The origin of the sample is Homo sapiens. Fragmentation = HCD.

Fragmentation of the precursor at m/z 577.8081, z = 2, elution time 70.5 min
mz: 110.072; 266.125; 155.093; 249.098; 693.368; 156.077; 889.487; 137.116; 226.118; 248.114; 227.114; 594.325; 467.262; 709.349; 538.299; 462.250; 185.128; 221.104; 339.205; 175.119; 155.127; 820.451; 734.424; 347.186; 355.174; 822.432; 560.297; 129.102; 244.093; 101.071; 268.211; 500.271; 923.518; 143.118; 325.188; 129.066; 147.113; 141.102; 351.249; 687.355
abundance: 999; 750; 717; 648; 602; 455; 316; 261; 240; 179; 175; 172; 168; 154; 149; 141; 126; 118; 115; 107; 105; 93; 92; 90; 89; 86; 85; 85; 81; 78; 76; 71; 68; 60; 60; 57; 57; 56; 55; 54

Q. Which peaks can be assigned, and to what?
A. 156.077: y1 | 227.114: y2 | 355.174: y3 | 693.368: y6 | 347.186: y6++ | 889.487: y8 | 266.125: b2 | 462.250: b4 | 687.355: b6 | 500.271: b9++ | 248.114: b2-H2O | 249.098: b2-NH3 | 226.118: QP internal | 325.188: QPV internal | 339.205: PQL internal | 467.262: PQLQ internal | 538.299: PQLQA internal | 101.071: imm(Q) | 110.072: imm(H)

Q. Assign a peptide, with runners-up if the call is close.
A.
1. HQPVPQLQAH [99%]

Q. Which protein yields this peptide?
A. Cell cycle checkpoint control protein RAD9A (RAD9A, Q99638), residues 281 to 290.

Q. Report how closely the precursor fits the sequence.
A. Theoretical m/z 577.8069; mass error +2.1 ppm.

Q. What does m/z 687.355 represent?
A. m/z 687.355: b6, the first 6 residues (HQPVPQ), charge 1+.

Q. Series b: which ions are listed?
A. b2, b4, b6 and b9.